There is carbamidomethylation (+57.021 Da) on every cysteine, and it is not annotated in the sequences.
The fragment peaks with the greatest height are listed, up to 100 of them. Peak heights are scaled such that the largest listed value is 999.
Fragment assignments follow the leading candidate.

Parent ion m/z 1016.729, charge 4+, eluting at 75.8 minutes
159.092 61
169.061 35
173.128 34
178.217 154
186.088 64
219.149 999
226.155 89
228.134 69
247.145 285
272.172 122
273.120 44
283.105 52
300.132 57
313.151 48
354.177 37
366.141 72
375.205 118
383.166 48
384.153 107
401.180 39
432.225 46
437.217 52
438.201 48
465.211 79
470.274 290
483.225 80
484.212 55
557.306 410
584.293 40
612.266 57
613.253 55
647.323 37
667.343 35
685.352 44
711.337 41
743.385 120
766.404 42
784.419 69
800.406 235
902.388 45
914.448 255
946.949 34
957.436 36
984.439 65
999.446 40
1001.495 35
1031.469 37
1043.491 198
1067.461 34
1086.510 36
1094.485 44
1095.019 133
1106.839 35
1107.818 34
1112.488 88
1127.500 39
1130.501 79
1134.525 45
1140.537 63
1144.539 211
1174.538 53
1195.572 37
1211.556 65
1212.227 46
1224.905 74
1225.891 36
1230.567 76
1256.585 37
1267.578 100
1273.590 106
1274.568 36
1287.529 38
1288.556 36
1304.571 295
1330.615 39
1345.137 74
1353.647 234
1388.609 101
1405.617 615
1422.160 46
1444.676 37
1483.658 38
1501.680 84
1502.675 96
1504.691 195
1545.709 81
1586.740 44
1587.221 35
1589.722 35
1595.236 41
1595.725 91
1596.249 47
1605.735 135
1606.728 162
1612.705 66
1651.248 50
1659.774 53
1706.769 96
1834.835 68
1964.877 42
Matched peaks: y2 +PR at 272.172; y4 +PT at 470.274; y5 +S at 557.306; y6 +W at 743.385; y7 +G at 800.406; y8 +N at 914.448; y9 +E at 1043.491; y10 +T at 1144.539; y11 +C at 1304.571; y12 +T at 1405.617; y13 +V at 1504.691; y14 +T at 1605.735; y15 +T at 1706.769; y16 +Q at 1834.835; y19^2 +PKE at 1095.019; y24^2 at 1353.647; y27^2 +SCH at 1545.709; y28^2 +V at 1595.236; y29^2 +E at 1659.774; y29^3 at 1106.839; y32^3 +NTV at 1211.556; y33^3 +G at 1230.567; b2 +FV at 247.145; b3 +Q at 375.205; b4 +G at 432.225; y19-17^2 at 1086.510; y24-17^2 at 1345.137; y28-17^2 at 1586.740; y29-17^2 at 1651.248; a2 at 219.149; internal-QG at 186.088; internal-PK at 226.155; internal-VQ at 228.134; internal-GNT at 273.120; internal-QGN at 300.132; internal-QGNT at 401.180; internal-PKEQTT at 685.352; immonium W at 159.092; y28^2 iso1 at 1595.725; y14 iso1 at 1606.728
Leading candidate: FVQGNTVEVSCHPGYSLPKEQTTVTCTENGWSPTPR [high, 99%]
Modified residues: only the fixed ones; Molecular formula: C175H267N49O59S2; Monoisotopic mass: 4062.8840 Da; Explained intensity: 66%; Measured neutral mass: 4062.887 Da

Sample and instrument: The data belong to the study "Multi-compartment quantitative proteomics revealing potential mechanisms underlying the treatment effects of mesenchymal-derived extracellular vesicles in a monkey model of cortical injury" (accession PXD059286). The sample comes from Macaca mulatta. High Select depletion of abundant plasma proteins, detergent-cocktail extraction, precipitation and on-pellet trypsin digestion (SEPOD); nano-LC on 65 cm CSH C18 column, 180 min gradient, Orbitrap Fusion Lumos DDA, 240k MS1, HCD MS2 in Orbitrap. Experimental condition: material: depleted plasma; health: cortical injury of primary motor cortex; time: 14 days after injury (before second infusion). Proteins were subjected to digestion with trypsin. MS2 spectra: HCD, acquired on Orbitrap Fusion Lumos.